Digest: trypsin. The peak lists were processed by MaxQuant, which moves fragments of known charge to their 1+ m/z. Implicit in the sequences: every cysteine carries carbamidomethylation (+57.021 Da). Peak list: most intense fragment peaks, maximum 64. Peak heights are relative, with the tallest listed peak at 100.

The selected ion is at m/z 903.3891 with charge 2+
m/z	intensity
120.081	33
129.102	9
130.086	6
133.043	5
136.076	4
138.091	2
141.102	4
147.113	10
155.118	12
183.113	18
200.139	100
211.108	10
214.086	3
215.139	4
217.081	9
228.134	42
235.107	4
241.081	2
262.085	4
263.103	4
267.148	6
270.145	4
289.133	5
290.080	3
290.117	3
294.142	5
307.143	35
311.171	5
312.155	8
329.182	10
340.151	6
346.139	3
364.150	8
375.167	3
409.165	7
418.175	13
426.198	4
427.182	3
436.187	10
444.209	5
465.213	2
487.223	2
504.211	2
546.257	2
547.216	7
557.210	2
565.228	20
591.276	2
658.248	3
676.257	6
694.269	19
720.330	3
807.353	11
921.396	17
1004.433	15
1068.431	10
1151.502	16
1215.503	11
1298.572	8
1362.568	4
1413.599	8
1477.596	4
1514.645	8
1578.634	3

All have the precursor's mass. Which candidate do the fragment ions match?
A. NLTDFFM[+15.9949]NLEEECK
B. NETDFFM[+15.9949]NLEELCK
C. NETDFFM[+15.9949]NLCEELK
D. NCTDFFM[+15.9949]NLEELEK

A; NLTDFFM[+15.9949]NLEEECK. Looking at matched b and y ions, we get 16 for A, 2 for B, 1 for C and 1 for D.

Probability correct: 0.99
Identified fragments: Imm-F = 120.08; y(1)-H2O = 129.10; y(1)-NH3 = 130.09; Imm-C(cam) = 133.04; y(1) = 147.11; a(2) = 200.14; b(2)-NH3 = 211.11; internal LT = 215.14; internal TD = 217.08; b(2) = 228.13; internal DF-CO = 235.11; internal M[+15.9949]N = 262.09; internal DF = 263.10; y(2)-H2O = 289.13; internal EC = 290.08; y(2)-NH3 = 290.12; y(2) = 307.14; b(3)-H2O = 311.17; b(3)-NH3 = 312.16; b(3) = 329.18; internal TDF-H2O = 346.14; internal TDF = 364.15; internal M[+15.9949]NL = 375.17; y(3)-H2O = 418.18; b(4)-H2O = 426.20; b(4)-NH3 = 427.18; y(3) = 436.19; b(4) = 444.21; internal M[+15.9949]NLE = 504.21; y(4)-H2O = 547.22; y(4) = 565.23; b(5) = 591.28; y(5)-H2O = 676.26; y(5) = 694.27; b(6)-H2O = 720.33; y(6) = 807.35; y(7) = 921.40; y(8)-CH4SO = 1004.43; y(8) = 1068.43; y(9)-CH4SO = 1151.50; y(9) = 1215.50; y(10)-CH4SO = 1298.57; y(10) = 1362.57; y(11)-CH4SO = 1413.60; y(11) = 1477.60; y(12)-CH4SO = 1514.65; y(12) = 1578.63